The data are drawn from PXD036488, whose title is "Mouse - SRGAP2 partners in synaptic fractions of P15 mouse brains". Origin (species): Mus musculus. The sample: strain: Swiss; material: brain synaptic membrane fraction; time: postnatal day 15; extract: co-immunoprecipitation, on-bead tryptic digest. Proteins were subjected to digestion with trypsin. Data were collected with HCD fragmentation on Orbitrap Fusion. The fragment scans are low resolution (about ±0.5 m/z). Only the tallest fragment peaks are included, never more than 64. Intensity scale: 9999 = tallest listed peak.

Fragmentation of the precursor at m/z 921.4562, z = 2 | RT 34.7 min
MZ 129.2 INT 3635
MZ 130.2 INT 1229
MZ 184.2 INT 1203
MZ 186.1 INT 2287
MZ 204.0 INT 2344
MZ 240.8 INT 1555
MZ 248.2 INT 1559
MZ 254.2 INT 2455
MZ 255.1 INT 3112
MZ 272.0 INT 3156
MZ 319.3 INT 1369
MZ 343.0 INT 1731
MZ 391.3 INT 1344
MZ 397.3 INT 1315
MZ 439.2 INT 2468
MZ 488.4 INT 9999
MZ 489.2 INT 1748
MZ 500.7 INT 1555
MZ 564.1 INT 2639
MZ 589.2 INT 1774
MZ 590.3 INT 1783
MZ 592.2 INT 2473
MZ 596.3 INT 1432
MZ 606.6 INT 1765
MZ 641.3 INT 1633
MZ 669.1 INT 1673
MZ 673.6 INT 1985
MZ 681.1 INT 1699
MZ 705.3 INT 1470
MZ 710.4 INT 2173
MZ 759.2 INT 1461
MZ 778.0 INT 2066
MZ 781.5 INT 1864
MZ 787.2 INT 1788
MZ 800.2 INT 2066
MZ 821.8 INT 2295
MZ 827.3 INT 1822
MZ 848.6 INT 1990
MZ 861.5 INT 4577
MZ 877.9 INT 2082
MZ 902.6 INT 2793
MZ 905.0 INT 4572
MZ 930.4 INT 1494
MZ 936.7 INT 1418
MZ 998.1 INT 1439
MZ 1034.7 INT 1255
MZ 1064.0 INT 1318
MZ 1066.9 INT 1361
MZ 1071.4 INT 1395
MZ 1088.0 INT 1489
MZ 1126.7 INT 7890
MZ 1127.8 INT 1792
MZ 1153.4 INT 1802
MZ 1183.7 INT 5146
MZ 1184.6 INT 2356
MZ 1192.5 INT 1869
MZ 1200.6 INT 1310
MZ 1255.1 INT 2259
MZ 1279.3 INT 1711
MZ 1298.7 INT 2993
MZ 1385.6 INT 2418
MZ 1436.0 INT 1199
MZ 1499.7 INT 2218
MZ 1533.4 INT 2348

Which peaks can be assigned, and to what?
391.3 y3 +PFK, 488.4 y4 +P, 861.5 y8, 1126.7 y11 +PPA, 564.1 y11^2, 1183.7 y12 +G, 1298.7 y13 +D, 1499.7 y15 +NS, 129.2 y1-H2O, 254.2 b3-H2O, 439.2 b5-H2O, 641.3 b7-H2O, 489.2 y4+i, 1127.8 y11+i, 1184.6 y12+i

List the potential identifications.
  ASIANSDGPPAGSQTPPFK, 0.99

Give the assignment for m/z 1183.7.
The ion at m/z 1183.7 is y12, corresponding to the last 12 residues (GPPAGSQTPPFK), charge 1+.